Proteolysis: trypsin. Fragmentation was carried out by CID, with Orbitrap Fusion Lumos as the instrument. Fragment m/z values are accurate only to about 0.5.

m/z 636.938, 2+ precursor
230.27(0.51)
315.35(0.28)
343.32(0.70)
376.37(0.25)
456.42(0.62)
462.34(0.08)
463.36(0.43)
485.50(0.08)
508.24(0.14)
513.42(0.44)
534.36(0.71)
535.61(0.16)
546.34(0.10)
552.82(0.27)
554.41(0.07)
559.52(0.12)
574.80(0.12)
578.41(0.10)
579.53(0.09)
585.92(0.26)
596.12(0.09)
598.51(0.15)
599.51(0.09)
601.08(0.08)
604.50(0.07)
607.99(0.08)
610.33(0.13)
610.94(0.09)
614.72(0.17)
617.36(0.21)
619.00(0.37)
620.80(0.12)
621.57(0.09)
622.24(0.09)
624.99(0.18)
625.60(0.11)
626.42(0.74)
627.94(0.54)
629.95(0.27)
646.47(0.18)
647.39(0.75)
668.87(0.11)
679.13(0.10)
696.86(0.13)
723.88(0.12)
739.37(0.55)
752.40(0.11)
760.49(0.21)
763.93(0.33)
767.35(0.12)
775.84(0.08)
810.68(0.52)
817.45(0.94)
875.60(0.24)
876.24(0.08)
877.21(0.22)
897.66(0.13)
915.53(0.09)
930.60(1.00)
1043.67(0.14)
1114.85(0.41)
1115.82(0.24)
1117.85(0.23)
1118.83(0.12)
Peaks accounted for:
- 315.35: a(1)
- 343.32: b(1)
- 376.37: y(1)
- 456.42: b(2)
- 463.36: y(2)
- 485.50: a(3)
- 513.42: b(3)
- 534.36: y(3)
- 626.42: b(4)
- 627.94: precursor-H2O^2
- 647.39: y(4)
- 739.37: b(5)
- 760.49: y(5)
- 810.68: b(6)
- 817.45: y(6)
- 897.66: b(7)
- 930.60: y(7)
Match: (tmt)-ILGILASK(tmt)
Assignment confidence: near certain, 99%
PTMs: a TMT 6/10/11-plex tag on the N-terminus and a TMT 6/10/11-plex tag on K8 | Theoretical neutral mass: 1271.8583 Da | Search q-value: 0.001 | Observed mass: 1271.861 Da